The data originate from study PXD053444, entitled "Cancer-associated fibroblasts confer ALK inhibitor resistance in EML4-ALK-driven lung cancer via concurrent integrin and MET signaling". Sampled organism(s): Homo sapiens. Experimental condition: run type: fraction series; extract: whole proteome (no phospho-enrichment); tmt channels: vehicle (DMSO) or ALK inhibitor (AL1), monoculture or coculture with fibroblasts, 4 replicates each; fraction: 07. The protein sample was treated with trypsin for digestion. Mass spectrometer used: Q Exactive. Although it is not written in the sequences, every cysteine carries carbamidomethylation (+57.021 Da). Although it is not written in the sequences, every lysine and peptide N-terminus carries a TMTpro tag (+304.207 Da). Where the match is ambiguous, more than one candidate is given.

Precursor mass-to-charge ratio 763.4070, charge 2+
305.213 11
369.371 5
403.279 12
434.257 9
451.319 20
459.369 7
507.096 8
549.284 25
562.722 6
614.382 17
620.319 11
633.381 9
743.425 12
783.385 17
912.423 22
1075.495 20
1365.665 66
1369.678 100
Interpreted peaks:
ion	m/z
y1	451.319
y2	614.382
y3	743.425
b1	434.257
b2	549.284
b3	620.319
b4	783.385
b5	912.423
b6	1075.495
whole tag	305.213
Top hit: EDAYEYK (0.99)
Formula: C57[13C]14H106N10[15N]4O22 | Theoretical neutral mass: 1524.7957 Da | Share of listed intensity explained: 44% | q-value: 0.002 | Protein's organism: Homo sapiens | Neutral mass: 1524.799 Da | Stretches of unproven order: none